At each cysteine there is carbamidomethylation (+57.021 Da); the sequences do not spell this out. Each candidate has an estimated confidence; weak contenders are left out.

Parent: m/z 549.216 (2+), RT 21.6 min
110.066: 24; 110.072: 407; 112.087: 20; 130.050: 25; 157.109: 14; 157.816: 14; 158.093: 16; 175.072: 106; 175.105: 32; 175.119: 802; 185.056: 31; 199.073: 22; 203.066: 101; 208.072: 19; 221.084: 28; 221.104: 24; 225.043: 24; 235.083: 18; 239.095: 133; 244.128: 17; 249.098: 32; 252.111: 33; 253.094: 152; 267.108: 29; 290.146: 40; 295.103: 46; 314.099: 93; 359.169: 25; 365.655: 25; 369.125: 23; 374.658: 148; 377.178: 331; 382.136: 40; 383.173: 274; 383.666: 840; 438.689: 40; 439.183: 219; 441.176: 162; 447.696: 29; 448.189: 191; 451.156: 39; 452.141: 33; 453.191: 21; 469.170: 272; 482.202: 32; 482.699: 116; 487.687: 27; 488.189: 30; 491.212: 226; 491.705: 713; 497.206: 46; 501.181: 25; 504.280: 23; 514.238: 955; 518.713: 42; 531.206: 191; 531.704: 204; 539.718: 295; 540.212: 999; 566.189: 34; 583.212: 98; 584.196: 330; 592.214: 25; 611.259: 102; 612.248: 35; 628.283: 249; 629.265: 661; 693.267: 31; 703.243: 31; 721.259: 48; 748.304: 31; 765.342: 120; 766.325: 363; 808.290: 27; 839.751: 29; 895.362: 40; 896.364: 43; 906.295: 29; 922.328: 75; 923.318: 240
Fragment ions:
175.12 y1 +R
290.15 y2 +D
377.18 y3 +S
514.24 y4 +H
629.27 y5 +N[Deamidated]
766.33 y6 +H
383.67 y6^2+
895.36 y7 +E
448.19 y7^2+
491.71 y8^2+ +S
203.07 b2 +DS
469.17 b4 +EH
584.20 b5 +N[Deamidated]
721.26 b6 +H
808.29 b7 +S
923.32 b8 +D
157.11 y1-H2O
158.09 y1-NH3
359.17 y3-H2O
497.21 y4-NH3
611.26 y5-H2O
374.66 y6-H2O^2+
439.18 y7-H2O^2+
482.70 y8-H2O^2+
185.06 b2-H2O
314.10 b3-H2O
451.16 b4-H2O
566.19 b5-H2O
703.24 b6-H2O
906.30 b8-NH3
175.07 a2
441.18 a4
540.21 prec-H2O^2+
249.10 int. EH-H2O
253.09 int. HN[Deamidated]
267.11 int. EH
382.14 int. EHN[Deamidated]
110.07 immonium H
112.09 immonium R-NH3
896.36 y7 13C
Peptide: DSEHN[Deamidated]HSDR [confident, 99%]
PTMs: deamidation on N5
Matched intensity: 77%

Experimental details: Species: Homo sapiens. The method of fragmentation was HCD.